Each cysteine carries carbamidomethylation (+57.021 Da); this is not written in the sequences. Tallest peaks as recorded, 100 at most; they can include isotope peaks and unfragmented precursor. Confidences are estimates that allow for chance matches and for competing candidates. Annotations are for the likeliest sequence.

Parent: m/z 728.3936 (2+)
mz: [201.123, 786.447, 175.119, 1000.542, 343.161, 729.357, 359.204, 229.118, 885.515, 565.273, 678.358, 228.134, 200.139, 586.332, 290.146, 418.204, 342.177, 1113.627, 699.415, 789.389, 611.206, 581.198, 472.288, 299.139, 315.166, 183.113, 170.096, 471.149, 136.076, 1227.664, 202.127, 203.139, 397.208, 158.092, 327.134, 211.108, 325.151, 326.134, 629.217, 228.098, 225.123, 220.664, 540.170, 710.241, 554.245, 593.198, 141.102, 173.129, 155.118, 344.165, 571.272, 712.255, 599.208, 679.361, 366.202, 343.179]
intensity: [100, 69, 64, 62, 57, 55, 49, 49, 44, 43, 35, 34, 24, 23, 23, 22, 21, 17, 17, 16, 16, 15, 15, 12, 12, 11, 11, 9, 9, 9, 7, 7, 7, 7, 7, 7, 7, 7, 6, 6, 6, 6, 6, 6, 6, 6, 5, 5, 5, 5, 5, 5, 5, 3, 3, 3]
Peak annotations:
  175.119 y1 +R
  359.204 y3 +PS
  472.288 y4 +L
  586.332 y5 +N
  699.415 y6 +I
  786.447 y7 +S
  885.515 y8 +V
  1000.542 y9 +D
  1113.627 y10 +L
  1227.664 y11 +N
  229.118 b2 +DL
  343.161 b3 +N
  571.272 b5 +LD
  158.092 y1-17
  342.177 y3-17
  211.108 b2-18
  325.151 b3-18
  326.134 b3-17
  554.245 b5-17
  201.123 a2
  315.166 a3
  200.139 int(LN-28)
  228.134 int(LN)
  202.127 a2 iso1
  343.179 y3-17 iso1
  344.165 b3 iso1
Suggested sequence: DLNLDVSINLPSR
Certainty: 0.99
Chemical formula: C62H106N18O22
Intensity explained: 66%
Backbone bonds with an ion: 10 of 12
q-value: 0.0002
From protein: Complement C3 (C3, A0A9L0RG95)
Location: 1364-1376
Organism: Equus caballus
Order taken from the database: D1-L2, P11-S12

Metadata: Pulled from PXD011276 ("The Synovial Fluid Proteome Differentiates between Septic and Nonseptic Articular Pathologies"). Species: Equus caballus. Sample conditions: material: synovial fluid; health: osteochondrosis; extract: ProteoMiner low-abundance protein enrichment, on-bead tryptic digest. Peptides were produced with trypsin as the protease. Spectra from Q Exactive.